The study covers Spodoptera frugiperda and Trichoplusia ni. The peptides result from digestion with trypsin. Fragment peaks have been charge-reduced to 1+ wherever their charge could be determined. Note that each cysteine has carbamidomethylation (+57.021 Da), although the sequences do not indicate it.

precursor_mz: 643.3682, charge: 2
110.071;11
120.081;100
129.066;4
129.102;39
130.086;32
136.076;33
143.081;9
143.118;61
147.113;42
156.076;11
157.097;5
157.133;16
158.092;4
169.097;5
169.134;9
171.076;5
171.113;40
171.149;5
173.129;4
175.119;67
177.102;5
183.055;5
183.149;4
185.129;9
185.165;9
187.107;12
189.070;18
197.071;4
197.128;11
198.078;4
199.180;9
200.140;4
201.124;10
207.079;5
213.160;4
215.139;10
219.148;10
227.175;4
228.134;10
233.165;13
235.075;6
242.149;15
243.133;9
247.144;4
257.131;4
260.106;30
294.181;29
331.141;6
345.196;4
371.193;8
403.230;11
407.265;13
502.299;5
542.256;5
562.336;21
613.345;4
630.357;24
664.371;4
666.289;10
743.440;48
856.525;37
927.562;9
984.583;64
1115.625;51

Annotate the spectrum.
y_1 +R at 175.119, y_3 +LD at 403.230, y_4 +V at 502.299, y_5 +Q at 630.357, y_6 +L at 743.440, y_7 +L at 856.525, y_8 +A at 927.562, y_9 +G at 984.583, y_10 +M at 1115.625, b_2 +AV at 171.113, y_1-NH3 at 158.092, a_2 at 143.118, int(GAL) at 242.149, int(MGA) at 260.106

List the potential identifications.
AVMGALLQVLDR [firm]

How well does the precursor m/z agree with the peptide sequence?
m/z calculated: 643.3685. Resulting error: -0.4 ppm.

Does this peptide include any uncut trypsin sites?
No missed sites.

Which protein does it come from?
Lysozyme (SFRICE_002040, A0A2H1VQD1, Spodoptera frugiperda), residues 34 to 45 (not unique: other genes encoding it, 1).